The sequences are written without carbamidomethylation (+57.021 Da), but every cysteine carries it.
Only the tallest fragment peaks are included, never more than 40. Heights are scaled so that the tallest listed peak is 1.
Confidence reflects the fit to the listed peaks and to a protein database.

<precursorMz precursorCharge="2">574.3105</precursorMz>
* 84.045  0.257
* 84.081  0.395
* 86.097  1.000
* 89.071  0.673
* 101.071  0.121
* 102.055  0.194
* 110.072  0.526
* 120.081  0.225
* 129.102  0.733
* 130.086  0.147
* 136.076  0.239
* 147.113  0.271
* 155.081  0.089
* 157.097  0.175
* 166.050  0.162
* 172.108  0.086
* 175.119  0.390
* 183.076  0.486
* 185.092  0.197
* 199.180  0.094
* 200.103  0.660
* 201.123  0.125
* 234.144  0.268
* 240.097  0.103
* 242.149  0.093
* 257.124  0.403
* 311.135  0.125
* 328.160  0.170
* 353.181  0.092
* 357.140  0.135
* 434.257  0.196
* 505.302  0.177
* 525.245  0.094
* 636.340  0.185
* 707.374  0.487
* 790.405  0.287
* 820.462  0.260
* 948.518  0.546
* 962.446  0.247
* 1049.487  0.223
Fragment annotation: 147.113 -> y1, 234.144 -> y2, 434.257 -> y4, 505.302 -> y5, 636.340 -> y6, 707.374 -> y7, 820.462 -> y8, 948.518 -> y10, 200.103 -> b2, 257.124 -> b3, 328.160 -> b4, 129.102 -> y1-H2O, 130.086 -> y1-NH3, 183.076 -> b2-NH3, 240.097 -> b3-NH3, 311.135 -> b4-NH3, 172.108 -> a2, 201.123 -> internal SI, 242.149 -> internal GAI, 84.045 -> imm(Q-NH3), 84.081 -> imm(K-NH3), 86.097 -> imm(L/I), 101.071 -> imm(Q)
Candidate: AQGAIAMASISK
Certainty: 99%
PTMs: none
Precursor error: -0.2 ppm
Share of listed intensity explained: 64%
Cleavages seen: 9 of 11
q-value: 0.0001
From protein: Proteasome adapter and scaffold protein ECM29 (Ecpas, Q6PDI5)
Location: 1540-1551
Stretches of unproven order: A1-Q2, S9-I10

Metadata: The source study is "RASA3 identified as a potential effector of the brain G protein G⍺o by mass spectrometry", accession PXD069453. The specimen is from Mus musculus. Recorded for this sample: material: whole brain lysate immunoprecipitate; treatment: anti-Gαo IP, GDP; dose: 100 µM nucleotide; extract: gel plug in-gel tryptic digest. Protein cleavage by trypsin. The measurements were made on Q Exactive Plus.